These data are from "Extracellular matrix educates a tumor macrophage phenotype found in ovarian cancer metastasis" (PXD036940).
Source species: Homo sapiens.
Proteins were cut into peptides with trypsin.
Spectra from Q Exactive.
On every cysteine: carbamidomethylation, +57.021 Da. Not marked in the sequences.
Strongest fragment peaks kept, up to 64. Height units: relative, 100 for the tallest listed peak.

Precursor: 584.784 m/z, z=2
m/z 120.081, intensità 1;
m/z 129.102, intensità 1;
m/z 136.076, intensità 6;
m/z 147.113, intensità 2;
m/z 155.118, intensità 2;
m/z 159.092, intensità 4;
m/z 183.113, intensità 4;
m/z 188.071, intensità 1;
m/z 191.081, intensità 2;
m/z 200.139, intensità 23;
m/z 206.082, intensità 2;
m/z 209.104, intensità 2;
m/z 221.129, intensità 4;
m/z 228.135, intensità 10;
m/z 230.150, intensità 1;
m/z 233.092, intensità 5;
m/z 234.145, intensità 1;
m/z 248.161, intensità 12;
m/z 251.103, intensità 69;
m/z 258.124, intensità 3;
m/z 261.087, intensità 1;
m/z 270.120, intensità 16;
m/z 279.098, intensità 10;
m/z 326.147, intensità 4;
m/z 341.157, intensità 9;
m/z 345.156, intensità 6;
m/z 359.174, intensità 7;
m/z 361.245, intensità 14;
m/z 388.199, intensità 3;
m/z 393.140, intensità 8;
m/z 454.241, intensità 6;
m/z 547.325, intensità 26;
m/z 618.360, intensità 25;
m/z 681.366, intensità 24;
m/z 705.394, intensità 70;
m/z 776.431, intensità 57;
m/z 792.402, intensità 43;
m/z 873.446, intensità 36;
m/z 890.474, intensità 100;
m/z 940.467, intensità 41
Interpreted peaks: 147.113 -> y1 +K; 248.161 -> y2 +T; 361.245 -> y3 +L; 547.325 -> y4 +W; 618.360 -> y5 +A; 705.394 -> y6 +S; 776.431 -> y7 +A; 890.474 -> y8 +N; 279.098 -> b2 +DY; 393.140 -> b3 +N; 129.102 -> y1-H2O; 230.150 -> y2-H2O; 873.446 -> y8-NH3; 261.087 -> b2-H2O; 251.103 -> a2; 258.124 -> internal-AW; 345.156 -> internal-SAW; 136.076 -> Imm-Y; 159.092 -> Imm-W
Possible peptides: {"DYNASAWLTK": 0.99}
Molecular formula: C53H77N13O17; Monoisotopic mass: 1167.5560 Da; Peptide ends: one end was not made by the enzyme; Order not shown by the fragments: D1-Y2